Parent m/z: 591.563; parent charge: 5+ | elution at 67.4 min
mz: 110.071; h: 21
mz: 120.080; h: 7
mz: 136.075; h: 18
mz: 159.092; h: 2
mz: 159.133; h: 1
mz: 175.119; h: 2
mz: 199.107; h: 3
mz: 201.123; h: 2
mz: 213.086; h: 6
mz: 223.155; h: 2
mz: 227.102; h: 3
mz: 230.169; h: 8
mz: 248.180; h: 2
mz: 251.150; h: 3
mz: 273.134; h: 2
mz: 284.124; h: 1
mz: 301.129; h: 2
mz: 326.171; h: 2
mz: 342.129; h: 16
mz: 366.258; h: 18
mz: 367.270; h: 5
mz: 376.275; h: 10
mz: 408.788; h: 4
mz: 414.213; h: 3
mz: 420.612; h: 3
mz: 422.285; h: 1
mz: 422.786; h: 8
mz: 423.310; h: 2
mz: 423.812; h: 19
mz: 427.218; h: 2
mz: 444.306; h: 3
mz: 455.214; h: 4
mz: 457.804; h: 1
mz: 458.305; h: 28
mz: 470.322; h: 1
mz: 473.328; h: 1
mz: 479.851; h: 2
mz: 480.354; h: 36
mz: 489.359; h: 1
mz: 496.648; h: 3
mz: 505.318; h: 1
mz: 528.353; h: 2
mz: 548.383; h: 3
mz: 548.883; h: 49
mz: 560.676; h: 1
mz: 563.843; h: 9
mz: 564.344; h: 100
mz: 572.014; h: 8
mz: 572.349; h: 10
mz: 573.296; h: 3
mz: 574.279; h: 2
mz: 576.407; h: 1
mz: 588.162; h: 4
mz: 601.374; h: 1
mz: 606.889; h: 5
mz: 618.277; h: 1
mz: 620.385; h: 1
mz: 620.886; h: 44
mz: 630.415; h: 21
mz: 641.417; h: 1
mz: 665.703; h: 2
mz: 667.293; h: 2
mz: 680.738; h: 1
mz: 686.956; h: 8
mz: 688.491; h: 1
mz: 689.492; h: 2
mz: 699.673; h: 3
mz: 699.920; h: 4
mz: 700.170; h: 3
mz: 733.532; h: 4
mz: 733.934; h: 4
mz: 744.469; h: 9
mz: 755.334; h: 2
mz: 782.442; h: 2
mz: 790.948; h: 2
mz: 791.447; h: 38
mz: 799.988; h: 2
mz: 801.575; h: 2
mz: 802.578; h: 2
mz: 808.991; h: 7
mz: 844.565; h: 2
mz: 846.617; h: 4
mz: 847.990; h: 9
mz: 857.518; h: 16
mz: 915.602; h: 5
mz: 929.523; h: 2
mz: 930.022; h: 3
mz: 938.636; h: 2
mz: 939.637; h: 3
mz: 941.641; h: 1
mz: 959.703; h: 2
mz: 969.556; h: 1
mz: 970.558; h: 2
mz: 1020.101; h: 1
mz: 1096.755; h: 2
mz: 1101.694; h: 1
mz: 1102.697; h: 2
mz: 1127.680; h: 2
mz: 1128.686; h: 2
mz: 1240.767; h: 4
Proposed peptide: (tmt)-SK(tmt)GLAPDLPEDLYHLIK(tmt)K(tmt)
P(correct): 99%
Also possible: nothing close
Modified residues: a TMT 6/10/11-plex tag on the N-terminus, a TMT 6/10/11-plex tag on K2, a TMT 6/10/11-plex tag on K17 and a TMT 6/10/11-plex tag on K18; Calculated monoisotopic mass: 2952.7824 Da; Explained intensity: 86%; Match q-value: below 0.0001; Protein: Small ribosomal subunit protein uS15 (Rps13, P62301); Taxon: Mus musculus; Observed mass: 2952.779 Da; Order taken from the database: S1-L4, P6-D7
Assignments:
m/z 110.07: Imm-H
m/z 136.08: Imm-Y
m/z 199.11: internal PE-CO
m/z 213.09: internal PD
m/z 223.16: internal HL-CO
m/z 227.10: internal PE
m/z 230.17: tag ion
m/z 251.15: internal HL
m/z 273.13: internal YH-CO
m/z 284.12: internal APD
m/z 301.13: internal YH
m/z 326.17: internal PDL
m/z 342.13: internal PED
m/z 366.26: y5+++
m/z 367.27: y2++
m/z 376.28: y1
m/z 414.21: internal LYH
m/z 420.61: y6+++
m/z 422.79: b4++
m/z 423.81: y3++
m/z 455.21: internal DLPE
m/z 458.31: b5++
m/z 480.35: y4++
m/z 496.65: y8+++
m/z 548.88: y5++
m/z 564.34: b7++
m/z 572.01: y10+++
m/z 572.35: y10+++ M+1
m/z 588.16: precursor-NH3^5
m/z 618.28: internal PEDLY
m/z 620.89: b8++
m/z 630.42: y6++
m/z 665.70: b14+++
m/z 667.29: internal PDLPED
m/z 686.96: y7++
m/z 733.53: y2
m/z 733.93: b10++
m/z 744.47: y8++
m/z 755.33: internal PEDLYH
m/z 782.44: b11-H2O++
m/z 791.45: b11++
m/z 799.99: y9-H2O++
m/z 808.99: y9++
m/z 844.57: b4
m/z 846.62: y3
m/z 847.99: b12++
m/z 857.52: y10++
m/z 915.60: b5
m/z 929.52: b13++
m/z 930.02: b13++ M+1
m/z 959.70: y4
m/z 1020.10: y13++
m/z 1096.76: y5
m/z 1127.68: b7
m/z 1128.69: b7 M+1
m/z 1240.77: b8

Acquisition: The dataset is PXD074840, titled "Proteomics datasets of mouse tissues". The sample was taken from Mus musculus. Sample details: strain: C57BL/6N; sex: male and female mixed in TMT set. The digestion used trypsin. Spectra from Orbitrap Exploris 240, fragmentation method HCD.